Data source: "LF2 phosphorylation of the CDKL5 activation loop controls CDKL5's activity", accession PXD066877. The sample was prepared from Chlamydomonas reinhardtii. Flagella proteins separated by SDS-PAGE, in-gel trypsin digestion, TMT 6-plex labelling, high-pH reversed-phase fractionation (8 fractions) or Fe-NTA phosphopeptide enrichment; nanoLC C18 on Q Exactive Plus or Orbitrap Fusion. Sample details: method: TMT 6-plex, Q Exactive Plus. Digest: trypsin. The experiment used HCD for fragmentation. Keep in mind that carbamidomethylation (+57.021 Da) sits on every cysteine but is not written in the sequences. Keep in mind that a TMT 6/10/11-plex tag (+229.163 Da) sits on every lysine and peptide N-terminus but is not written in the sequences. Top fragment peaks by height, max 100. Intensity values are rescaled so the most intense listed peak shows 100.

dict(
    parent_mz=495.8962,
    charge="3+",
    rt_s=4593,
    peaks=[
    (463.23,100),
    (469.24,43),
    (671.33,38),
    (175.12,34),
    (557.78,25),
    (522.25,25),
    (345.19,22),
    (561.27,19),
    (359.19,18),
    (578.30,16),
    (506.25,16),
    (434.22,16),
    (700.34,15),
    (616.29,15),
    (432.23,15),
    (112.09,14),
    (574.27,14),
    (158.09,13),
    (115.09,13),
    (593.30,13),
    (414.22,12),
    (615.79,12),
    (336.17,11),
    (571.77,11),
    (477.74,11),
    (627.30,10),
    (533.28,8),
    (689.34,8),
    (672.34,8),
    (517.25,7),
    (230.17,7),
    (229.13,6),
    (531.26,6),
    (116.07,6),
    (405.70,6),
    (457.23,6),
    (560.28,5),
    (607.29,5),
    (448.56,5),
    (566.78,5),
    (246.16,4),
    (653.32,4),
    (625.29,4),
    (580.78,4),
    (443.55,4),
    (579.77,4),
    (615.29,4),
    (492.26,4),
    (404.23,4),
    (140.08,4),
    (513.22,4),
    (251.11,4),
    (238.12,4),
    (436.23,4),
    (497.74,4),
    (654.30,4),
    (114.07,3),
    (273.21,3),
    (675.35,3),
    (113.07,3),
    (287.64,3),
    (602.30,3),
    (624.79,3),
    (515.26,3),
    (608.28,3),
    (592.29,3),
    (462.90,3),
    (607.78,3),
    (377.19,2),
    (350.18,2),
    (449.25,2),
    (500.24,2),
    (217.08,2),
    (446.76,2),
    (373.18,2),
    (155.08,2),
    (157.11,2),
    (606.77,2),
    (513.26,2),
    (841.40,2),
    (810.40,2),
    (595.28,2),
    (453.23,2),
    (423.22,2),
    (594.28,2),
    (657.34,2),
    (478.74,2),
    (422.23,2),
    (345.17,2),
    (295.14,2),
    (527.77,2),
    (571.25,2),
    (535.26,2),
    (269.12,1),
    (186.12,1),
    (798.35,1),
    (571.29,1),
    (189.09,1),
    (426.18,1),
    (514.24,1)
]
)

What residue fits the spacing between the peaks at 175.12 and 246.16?
The gap is 71.04, which matches alanine (A), residue mass 71.04.

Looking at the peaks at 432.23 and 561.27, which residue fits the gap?
Measured gap 129.04 versus residue mass 129.04: a match to glutamate (E).

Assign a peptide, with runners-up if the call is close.
DSERPGT(+79.97)GMAR
Match probability: 99%

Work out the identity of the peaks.
175.12 = y1; 246.16 = y2; 377.19 = y3; 434.22 = y4; 345.19 = b1; 432.23 = b2; 561.27 = b3; 359.19 = b4^2; 436.23 = b6^2; 157.11 = y1-H2O; 158.09 = y1-NH3; 229.13 = y2-NH3; 517.25 = y5-H3PO4; 574.27 = y6-H3PO4; 287.64 = y6-H3PO4^2; 671.33 = y7-H3PO4; 336.17 = y7-H3PO4^2; 478.74 = y9-H3PO4^2; 522.25 = y10-H3PO4^2; 414.22 = b2-H2O; 700.34 = b4-NH3; 350.18 = b4-H2O^2; 477.74 = b7-H3PO4^2; 506.25 = b8-H3PO4^2; 571.77 = b9-H3PO4^2; 607.29 = b10-H3PO4^2; 404.23 = a2; 533.28 = a3; 463.23 = precursor-H3PO4^3; 155.08 = internal PG; 189.09 = internal SE-CO; 217.08 = internal SE; 373.18 = internal SER; 112.09 = R-NH3 immonium; 230.17 = intact tag

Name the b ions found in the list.
b1, b2, b3, b4 and b6.

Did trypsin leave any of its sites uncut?
Zero missed sites.